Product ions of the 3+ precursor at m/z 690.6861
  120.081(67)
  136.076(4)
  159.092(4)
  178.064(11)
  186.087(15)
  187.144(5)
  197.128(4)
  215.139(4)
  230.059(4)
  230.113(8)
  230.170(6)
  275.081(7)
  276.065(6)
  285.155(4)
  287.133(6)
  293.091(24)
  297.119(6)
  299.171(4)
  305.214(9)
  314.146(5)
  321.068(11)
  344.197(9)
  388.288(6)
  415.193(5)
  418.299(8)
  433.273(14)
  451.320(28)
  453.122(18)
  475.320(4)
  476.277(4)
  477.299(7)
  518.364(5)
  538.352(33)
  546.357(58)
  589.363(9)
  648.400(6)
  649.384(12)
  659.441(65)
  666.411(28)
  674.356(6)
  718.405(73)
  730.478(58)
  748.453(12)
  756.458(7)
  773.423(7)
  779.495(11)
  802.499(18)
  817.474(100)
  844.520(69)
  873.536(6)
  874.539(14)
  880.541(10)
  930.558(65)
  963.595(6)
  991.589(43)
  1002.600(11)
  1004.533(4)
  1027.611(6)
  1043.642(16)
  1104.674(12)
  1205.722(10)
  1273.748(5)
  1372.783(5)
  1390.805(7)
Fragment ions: 844.520 -> b6 | 120.081 -> imm F | 659.441 -> b4 | 546.357 -> b3 | 730.478 -> b5 | 991.589 -> b7 | 293.091 -> y2 | 453.122 -> y3 | 186.087 -> int AN | 433.273 -> b2 | 1104.674 -> b8 | 321.068 -> int C(cam)C(cam) | 1205.722 -> b9 | 305.214 -> tag ion | 230.113 -> int TQ | 1390.805 -> b11 | 275.081 -> y2-H2O | 276.065 -> y2-NH3 | 963.595 -> a7 | 287.133 -> int TQG | 314.146 -> int QGQ | 187.144 -> int LT-CO | 415.193 -> int TQGQ | 1372.783 -> b11-H2O | 518.364 -> a3 | 285.155 -> int GQV | 215.139 -> int LT | 299.171 -> int LAN | 197.128 -> int LT-H2O
Best candidate: (tmtpro)-GALLANFLTQGQVC(cam)C(cam)N
Probability correct: 99%
Alternative assignments: none close
Modifications: a TMTpro tag on the N-terminus, carbamidomethylation on C14 and carbamidomethylation on C15
Formula: C82[13C]7H145N23[15N]2O27S2
Theoretical neutral mass: 2069.0359 Da
Precursor error: +0.3 ppm
Intensity explained: 50%
Cleavages seen: 11 of 15
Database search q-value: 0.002
Source protein: 4-trimethylaminobutyraldehyde dehydrogenase (Aldh9a1, Q9JLJ3)
Neutral mass: 2069.036 Da
Specificity: one end was not made by the enzyme
Order not fixed by the main ion series: G1-A2, Q10-G11, Q12-V13, C15-N16

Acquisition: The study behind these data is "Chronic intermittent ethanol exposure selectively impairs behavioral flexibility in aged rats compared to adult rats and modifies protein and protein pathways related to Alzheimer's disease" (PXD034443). The sample was sourced from Rattus norvegicus. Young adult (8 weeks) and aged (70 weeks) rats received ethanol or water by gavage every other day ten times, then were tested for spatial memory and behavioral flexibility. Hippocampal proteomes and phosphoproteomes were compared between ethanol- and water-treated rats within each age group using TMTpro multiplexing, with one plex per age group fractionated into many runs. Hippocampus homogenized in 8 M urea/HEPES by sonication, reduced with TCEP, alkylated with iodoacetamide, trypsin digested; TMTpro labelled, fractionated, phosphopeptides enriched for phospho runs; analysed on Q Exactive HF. Recorded for this sample: material: hippocampus; time: young adult (8 weeks old at start); tmt mix: ethanol gavage and water gavage rats; fraction: 20. The enzyme used for digestion was trypsin. Measurements were performed with Q Exactive HF as the instrument.